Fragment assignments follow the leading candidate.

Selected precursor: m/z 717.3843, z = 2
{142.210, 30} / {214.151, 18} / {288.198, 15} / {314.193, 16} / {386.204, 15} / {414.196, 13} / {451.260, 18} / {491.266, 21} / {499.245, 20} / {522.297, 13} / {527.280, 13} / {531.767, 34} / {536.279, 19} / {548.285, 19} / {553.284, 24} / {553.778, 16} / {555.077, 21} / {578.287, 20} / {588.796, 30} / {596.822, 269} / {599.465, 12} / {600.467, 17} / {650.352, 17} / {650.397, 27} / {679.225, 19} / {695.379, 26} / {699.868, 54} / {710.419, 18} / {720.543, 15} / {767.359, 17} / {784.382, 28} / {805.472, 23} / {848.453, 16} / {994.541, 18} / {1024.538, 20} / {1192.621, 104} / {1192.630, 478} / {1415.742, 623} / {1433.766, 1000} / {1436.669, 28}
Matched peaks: 288.20 [y2]; 451.26 [y3]; 522.30 [y4]; 650.40 [y5]; 994.54 [y8]; 548.29 [y9 2+]; 1192.63 [y10]; 596.82 [y10 2+]; 784.38 [b7]; 536.28 [b5-H2O]; 767.36 [b7-NH3]; 214.15 [a2]; 1433.77 [p]; 414.20 [internal PTNT]
Likeliest peptide: QLPTNTEKAYLR (prob. 0.99)
Modifications: none
Elemental formula: C63H104N18O20
Mass error: -9.3 ppm
Share of listed intensity explained: 61%
Cleavages seen: 7 of 11
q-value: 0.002
Neutral mass: 1432.754 Da
Cleavage: one end was not made by the enzyme
Order not shown by the fragments: Q1-L2, N5-E7, L11-R12

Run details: Proteins were digested with trypsin. Peptides were fragmented with CID and the spectra were recorded on timsTOF Pro.